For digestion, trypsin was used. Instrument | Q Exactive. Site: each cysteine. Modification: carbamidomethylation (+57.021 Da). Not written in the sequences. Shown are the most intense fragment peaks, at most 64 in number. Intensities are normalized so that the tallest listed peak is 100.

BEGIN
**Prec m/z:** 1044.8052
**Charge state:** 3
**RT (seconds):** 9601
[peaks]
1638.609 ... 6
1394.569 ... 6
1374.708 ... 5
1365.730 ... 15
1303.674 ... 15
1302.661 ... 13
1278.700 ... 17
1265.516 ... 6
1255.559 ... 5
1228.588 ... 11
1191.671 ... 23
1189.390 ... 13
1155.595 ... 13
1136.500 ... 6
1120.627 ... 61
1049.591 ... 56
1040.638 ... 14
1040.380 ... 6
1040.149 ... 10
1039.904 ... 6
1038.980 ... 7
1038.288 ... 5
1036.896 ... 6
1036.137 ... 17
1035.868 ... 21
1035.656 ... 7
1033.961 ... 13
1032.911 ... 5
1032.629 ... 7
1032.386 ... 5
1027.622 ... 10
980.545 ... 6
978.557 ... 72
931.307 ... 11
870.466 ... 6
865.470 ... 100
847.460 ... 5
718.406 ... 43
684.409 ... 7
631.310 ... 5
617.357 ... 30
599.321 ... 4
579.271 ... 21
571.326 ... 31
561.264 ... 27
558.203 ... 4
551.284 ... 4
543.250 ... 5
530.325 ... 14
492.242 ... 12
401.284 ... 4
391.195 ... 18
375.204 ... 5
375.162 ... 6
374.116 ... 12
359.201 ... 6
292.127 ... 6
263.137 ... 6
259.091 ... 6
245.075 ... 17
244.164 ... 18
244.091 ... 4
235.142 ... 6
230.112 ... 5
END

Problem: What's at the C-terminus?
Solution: The residue is arginine (R).

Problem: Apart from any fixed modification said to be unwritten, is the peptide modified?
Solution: None to report.

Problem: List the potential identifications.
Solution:
1. VYQTSPTDEDEEDEESSAAALFTSELLR, 99%

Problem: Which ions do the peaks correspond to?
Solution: [(230.112, "internal QT"), (235.142, "a(2)"), (245.075, "internal DE"), (259.091, "internal EE"), (263.137, "b(2)"), (292.127, "internal YQ"), (374.116, "internal EDE"), (391.195, "b(3)"), (401.284, "y(3)"), (492.242, "b(4)"), (530.325, "y(4)"), (558.203, "internal PTDED"), (561.264, "b(5)-H2O"), (579.271, "b(5)"), (617.357, "y(5)"), (718.406, "y(6)"), (847.460, "y(7)-H2O"), (865.470, "y(7)"), (978.557, "y(8)"), (1049.591, "y(9)"), (1120.627, "y(10)"), (1191.671, "y(11)"), (1265.516, "b(11)"), (1278.700, "y(12)"), (1365.730, "y(13)"), (1638.609, "b(14)")]

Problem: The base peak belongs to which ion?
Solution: Ion y(7) is the peak at m/z 865.470: the last 7 residues (FTSELLR), charge 1+.

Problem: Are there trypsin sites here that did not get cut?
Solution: The peptide contains none.